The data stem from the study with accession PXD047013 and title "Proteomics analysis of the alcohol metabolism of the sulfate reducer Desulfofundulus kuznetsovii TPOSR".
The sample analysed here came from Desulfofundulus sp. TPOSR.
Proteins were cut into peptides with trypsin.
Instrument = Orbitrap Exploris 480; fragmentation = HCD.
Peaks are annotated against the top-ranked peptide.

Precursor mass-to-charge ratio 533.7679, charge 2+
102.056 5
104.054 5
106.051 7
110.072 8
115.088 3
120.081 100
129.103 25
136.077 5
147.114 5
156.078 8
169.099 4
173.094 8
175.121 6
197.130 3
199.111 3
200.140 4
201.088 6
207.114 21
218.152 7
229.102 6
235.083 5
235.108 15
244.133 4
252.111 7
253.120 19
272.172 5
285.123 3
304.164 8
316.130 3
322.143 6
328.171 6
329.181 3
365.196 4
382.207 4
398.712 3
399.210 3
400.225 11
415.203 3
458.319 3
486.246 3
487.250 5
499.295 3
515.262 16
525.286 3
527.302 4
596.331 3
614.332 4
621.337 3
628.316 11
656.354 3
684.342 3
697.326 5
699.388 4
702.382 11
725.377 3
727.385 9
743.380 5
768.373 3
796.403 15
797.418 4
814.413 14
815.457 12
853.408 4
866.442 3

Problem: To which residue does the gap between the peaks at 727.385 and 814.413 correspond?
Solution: Gap of 87.028 observed, consistent with residue mass 87.032 for serine (S).

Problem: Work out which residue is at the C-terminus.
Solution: Residue: serine (S).

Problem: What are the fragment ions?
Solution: 106.051 (y1) | 253.120 (y2) | 866.442 (y8) | 201.088 (b2) | 329.181 (b3) | 400.225 (b4) | 628.316 (b6) | 727.385 (b7) | 814.413 (b8) | 235.108 (y2-H2O) | 322.143 (y3-H2O) | 382.207 (b4-H2O) | 796.403 (b8-H2O) | 398.712 (b8-H2O(2+)) | 173.094 (a2) | 699.388 (a7) | 169.099 (internal AP) | 200.140 (internal KA) | 229.102 (internal PM) | 328.171 (internal PMV) | 399.210 (internal APMV) | 415.203 (internal PMVS) | 102.056 (imm(E)) | 104.054 (imm(M)) | 120.081 (imm(F))

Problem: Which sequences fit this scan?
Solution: AEKAPMVSFS
Reliability: 0.99

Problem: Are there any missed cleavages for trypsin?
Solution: Uncut after K3; total 1.

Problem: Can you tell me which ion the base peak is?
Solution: mz=120.081; ion=imm(F); description=the immonium ion of phenylalanine

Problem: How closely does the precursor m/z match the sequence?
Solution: The calculated m/z comes out at 533.7655, for an error of +4.5 ppm.